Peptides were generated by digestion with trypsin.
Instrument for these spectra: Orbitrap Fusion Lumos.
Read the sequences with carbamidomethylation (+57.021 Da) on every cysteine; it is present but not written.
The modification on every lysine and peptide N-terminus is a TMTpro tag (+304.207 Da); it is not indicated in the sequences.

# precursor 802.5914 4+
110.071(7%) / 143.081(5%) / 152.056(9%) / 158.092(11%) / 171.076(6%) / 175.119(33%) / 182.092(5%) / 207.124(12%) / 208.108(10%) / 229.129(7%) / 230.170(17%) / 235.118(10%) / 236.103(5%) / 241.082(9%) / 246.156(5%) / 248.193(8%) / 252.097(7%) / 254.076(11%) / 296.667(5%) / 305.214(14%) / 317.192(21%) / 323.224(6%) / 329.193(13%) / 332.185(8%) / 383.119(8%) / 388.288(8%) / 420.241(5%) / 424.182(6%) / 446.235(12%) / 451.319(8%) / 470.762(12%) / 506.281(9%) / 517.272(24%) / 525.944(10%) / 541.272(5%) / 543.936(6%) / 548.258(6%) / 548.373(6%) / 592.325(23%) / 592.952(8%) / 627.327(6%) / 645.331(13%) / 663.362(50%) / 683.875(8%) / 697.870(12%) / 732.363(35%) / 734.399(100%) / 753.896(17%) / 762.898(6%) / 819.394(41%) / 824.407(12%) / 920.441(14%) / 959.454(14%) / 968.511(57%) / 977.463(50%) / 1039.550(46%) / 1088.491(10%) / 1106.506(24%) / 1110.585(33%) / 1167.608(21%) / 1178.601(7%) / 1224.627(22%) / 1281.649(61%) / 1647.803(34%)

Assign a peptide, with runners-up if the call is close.
SEAAAPHAAGGGLS(ph)S(ph)DEEEGTSSQAEAAR (0.99)

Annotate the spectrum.
y1 at 175.12, y2 at 246.16, y3 at 317.19, y4 at 446.24, y5 at 517.27, y6 at 645.33, y7 at 732.36, y8 at 819.39, y9 at 920.44, y10 at 977.46, y11 at 1106.51, b3 at 592.33, b4 at 663.36, b5 at 734.40, b7 at 968.51, b8 at 1039.55, b9 at 1110.59, b10 at 1167.61, b11 at 1224.63, b12 at 1281.65, b13^2 at 697.87, y1-17 at 158.09, y2-17 at 229.13, y10-18 at 959.45, y11-18 at 1088.49, internal AA at 143.08, internal PH-28 at 207.12, internal PH at 235.12, H immonium at 110.07, intact tag at 305.21